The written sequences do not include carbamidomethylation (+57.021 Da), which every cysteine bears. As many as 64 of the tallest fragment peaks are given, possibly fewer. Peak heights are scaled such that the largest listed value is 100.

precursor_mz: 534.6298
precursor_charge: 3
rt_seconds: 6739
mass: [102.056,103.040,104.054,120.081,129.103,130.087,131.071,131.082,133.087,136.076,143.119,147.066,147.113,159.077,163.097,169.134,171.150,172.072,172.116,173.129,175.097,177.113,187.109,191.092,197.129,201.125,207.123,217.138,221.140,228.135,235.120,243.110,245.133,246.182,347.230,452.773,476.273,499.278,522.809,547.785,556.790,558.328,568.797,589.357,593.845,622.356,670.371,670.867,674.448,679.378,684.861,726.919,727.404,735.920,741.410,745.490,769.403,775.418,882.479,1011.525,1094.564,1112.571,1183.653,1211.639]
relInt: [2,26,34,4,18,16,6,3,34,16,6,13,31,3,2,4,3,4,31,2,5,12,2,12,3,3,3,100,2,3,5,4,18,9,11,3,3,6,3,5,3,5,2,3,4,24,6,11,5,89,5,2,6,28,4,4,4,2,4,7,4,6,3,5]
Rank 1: MLNGAALRGEIETVK (prob. 99%)
Elemental formula: C68H120N20O22S | Monoisotopic mass: 1600.8607 Da | Bonds covered: 12 of 14 | Protein match: Leucine-rich PPR motif-containing protein, mitochondrial (LRPPRC, P42704) | Neutral mass: 1600.868 Da | Order not fixed by the main ion series: L7-R8, G9-E10
Peak assignments:
mz,ion
102.06,Imm-E
104.05,Imm-M
129.10,y1-H2O
130.09,y1-NH3
147.11,y1
172.07,int(NG)
173.13,int(TV-CO)
201.13,int(TV)
217.14,a2
228.14,int(LN)
243.11,int(NGA)
245.13,b2
246.18,y2
347.23,y3
476.27,y4
522.81,y9²⁺
558.33,y10²⁺
589.36,y5
593.85,y11²⁺
622.36,y12²⁺
670.37,y13-H2O²⁺
670.87,y13-NH3²⁺
679.38,y13²⁺
726.92,y14-H2O²⁺
727.40,y14-NH3²⁺
735.92,y14²⁺
775.42,y7

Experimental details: Organism(s): Homo sapiens. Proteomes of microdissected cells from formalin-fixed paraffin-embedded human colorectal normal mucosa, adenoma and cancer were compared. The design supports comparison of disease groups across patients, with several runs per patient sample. Recorded for this sample: material: colorectal tissue, microdissected cells (FFPE); clinical group: cancer. The method of fragmentation was HCD.